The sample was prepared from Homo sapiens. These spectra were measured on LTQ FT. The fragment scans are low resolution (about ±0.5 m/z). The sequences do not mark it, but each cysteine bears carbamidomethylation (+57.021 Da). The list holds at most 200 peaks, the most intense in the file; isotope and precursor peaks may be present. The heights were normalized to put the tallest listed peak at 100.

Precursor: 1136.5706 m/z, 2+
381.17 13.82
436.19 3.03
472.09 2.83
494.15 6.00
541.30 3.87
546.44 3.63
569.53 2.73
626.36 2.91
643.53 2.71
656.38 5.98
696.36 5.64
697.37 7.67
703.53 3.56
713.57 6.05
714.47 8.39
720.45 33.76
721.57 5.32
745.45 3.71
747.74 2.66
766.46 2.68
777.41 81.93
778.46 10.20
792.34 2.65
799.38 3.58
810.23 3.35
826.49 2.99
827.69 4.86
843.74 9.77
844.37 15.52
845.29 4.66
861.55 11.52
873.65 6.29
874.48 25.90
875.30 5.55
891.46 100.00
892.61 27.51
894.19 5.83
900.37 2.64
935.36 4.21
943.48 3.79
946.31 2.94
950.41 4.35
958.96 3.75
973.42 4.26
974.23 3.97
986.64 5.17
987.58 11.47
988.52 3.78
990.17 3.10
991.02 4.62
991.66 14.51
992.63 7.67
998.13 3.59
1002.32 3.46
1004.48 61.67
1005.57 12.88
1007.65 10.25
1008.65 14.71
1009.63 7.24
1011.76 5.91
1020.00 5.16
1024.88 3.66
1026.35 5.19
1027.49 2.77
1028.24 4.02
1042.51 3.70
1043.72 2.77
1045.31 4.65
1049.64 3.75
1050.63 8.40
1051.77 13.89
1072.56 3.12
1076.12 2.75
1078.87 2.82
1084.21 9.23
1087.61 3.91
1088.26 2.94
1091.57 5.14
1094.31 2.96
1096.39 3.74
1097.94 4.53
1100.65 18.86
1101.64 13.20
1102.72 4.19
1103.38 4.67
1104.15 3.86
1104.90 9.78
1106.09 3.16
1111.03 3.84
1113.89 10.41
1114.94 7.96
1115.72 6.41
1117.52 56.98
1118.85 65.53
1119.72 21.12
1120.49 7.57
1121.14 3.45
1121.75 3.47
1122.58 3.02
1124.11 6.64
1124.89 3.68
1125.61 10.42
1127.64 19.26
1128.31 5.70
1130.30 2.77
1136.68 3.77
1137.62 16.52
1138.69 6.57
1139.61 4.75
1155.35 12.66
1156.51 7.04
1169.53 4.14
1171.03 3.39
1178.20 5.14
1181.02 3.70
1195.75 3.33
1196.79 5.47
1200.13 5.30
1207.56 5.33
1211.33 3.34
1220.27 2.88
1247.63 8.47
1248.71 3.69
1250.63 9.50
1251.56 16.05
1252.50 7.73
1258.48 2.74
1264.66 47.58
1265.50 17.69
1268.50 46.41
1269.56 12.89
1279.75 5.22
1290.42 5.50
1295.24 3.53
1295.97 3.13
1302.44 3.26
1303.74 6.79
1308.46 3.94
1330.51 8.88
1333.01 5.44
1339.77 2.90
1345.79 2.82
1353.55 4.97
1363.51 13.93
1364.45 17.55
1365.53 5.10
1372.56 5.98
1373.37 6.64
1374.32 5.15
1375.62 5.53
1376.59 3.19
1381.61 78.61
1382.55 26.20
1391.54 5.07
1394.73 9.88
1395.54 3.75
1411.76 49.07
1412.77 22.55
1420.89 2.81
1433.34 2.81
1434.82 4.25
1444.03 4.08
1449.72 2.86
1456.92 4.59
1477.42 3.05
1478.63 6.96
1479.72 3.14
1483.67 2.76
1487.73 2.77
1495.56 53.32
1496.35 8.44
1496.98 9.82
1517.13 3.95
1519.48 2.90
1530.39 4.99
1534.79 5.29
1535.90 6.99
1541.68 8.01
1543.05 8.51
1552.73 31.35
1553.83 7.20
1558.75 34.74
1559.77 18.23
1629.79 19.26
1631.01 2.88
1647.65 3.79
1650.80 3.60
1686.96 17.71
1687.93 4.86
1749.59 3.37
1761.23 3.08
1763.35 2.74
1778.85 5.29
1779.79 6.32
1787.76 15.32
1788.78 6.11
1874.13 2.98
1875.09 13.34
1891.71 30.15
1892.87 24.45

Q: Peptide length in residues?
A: The peptide has 21 residues.

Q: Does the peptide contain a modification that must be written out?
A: Yes. On the peptide: oxidation on K21.

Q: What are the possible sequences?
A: AVANETGAFFFLINGPEIMSK[Oxidation]
Match confidence: 0.99

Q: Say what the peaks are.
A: 891.46 y(8), 777.41 y(7), 1381.61 b(13), 1004.48 y(9), 1117.52 y(10), 1495.56 b(14), 1411.76 y(12), 1264.66 y(11), 1268.50 b(12), 1558.75 y(13), 720.45 y(6), 1552.73 b(15), 1891.71 b(18), 892.61 y(8) 13C, 1382.55 b(13) 13C, 874.48 y(8)-NH3, 1892.87 b(18) 13C, 1412.77 y(12) 13C, 1127.64 precursor-H2O^2+, 1629.79 y(14), 1559.77 y(13) 13C, 1686.96 y(15), 1265.50 y(11) 13C, 1251.56 b(12)-NH3, 844.37 b(9)-NH3, 1787.76 y(16), 1008.65 b(10), 1363.51 b(13)-H2O, 1051.77 y(19)^2+, 381.17 y(3), 1269.56 b(12) 13C, 1005.57 y(9) 13C, 1155.35 b(11), 861.55 b(9), 987.58 y(9)-NH3, 778.46 y(7) 13C, 1394.73 y(12)-NH3, 1250.63 b(12)-H2O, 1247.63 y(11)-NH3, 714.47 b(8), 1541.68 y(13)-NH3, 1252.50 b(12)-NH3 13C, 1009.63 b(10) 13C, 1553.83 b(15) 13C, 1156.51 b(11) 13C, 1779.79 b(17) 13C, 1788.78 y(16) 13C, 494.15 y(4), 696.36 b(8)-H2O, 875.30 y(8)-NH3 13C, 721.57 y(6) 13C, 1534.79 b(15)-H2O, 1778.85 b(17), 1687.93 y(15) 13C, 845.29 b(9)-NH3 13C, 988.52 y(9)-NH3 13C, 1395.54 y(12)-NH3 13C, 1248.71 y(11)-NH3 13C

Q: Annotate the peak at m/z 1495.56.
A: The ion b(14) gives the peak at m/z 1495.56; it corresponds to the first 14 residues (AVANETGAFFFLIN), charge 1+.

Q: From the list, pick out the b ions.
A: b8, b9, b10, b11, b12, b13, b14, b15, b17 and b18.

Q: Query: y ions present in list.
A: y3, y4, y6, y7, y8, y9, y10, y11, y12, y13, y14, y15, y16 and y19.

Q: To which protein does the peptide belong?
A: Transitional endoplasmic reticulum ATPase (VCP, P55072), residues 257 to 277.